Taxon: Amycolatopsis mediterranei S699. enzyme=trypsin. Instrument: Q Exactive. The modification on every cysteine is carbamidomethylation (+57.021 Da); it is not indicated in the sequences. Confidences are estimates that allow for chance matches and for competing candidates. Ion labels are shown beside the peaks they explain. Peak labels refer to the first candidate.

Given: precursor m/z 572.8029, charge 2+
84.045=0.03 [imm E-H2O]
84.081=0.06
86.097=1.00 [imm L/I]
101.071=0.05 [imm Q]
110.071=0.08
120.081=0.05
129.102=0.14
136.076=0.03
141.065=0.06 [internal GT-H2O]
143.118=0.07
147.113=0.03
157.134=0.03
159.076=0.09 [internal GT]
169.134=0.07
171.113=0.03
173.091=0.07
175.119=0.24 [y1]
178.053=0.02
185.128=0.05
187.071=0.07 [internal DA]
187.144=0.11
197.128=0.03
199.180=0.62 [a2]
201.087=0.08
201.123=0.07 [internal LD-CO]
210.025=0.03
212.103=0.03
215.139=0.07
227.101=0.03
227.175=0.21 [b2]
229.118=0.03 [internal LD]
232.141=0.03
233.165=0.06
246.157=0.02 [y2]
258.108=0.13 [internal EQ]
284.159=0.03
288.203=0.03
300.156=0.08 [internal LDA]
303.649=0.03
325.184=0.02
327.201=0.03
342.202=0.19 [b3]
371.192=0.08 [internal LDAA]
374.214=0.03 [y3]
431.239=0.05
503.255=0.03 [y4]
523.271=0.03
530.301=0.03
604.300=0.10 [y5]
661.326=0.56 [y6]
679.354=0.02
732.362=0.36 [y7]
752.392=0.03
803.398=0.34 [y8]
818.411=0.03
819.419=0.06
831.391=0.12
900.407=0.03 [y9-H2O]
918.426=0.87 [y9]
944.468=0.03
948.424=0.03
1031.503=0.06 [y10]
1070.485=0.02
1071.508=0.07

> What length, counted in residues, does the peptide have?
Number of residues: 11.

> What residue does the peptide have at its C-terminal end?
R = arginine.

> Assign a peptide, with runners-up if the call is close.
LLDAAGTEQAR (prob. 0.99)

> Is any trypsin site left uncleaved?
No.

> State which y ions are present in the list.
y1, y2, y3, y4, y5, y6, y7, y8, y9 and y10.

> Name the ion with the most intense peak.
m/z 86.097 corresponds to imm L/I, i.e. the immonium ion of leucine or isoleucine.